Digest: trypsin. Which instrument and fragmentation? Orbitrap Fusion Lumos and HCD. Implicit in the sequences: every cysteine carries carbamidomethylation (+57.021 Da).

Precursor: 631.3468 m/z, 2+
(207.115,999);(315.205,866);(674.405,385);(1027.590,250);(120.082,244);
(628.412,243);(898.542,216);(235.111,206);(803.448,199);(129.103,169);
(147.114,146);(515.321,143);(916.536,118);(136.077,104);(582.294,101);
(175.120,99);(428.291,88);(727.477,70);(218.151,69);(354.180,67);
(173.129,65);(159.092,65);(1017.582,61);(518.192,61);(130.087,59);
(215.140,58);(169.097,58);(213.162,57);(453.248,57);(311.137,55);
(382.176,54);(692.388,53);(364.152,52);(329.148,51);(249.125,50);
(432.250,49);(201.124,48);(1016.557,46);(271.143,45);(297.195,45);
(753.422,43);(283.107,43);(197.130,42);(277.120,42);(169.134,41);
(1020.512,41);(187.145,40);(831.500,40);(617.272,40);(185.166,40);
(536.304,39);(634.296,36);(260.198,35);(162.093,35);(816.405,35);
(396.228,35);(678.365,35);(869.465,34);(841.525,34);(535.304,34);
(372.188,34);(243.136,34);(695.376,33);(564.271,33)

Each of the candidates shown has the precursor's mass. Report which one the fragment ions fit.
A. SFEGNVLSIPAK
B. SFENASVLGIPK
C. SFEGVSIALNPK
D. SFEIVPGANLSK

Choose A, SFEGNVLSIPAK.

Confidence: 0.99
Annotation: [(120.082, "imm(F)"), (129.103, "y1-H2O"), (130.087, "y1-NH3"), (147.114, "y1"), (169.097, "int(PA)"), (185.166, "int(VL-CO)"), (201.124, "y2-NH3"), (207.115, "a2"), (213.162, "int(VL)"), (218.151, "y2"), (235.111, "b2"), (249.125, "int(FE-CO)"), (271.143, "int(GNV)"), (277.120, "int(FE)"), (297.195, "y3-H2O"), (315.205, "y3"), (364.152, "b3"), (428.291, "y4"), (515.321, "y5"), (518.192, "b5-NH3"), (617.272, "b6-NH3"), (628.412, "y6"), (634.296, "b6"), (727.477, "y7"), (816.405, "b8-H2O"), (841.525, "y8"), (898.542, "y9"), (1027.590, "y10")]
Apparently also in the isolation window: SGTTLEPAIAFR/2 at m/z 631.85, with y1 175.120, y6 674.405, y7 803.448, y8 916.536, y9 1017.582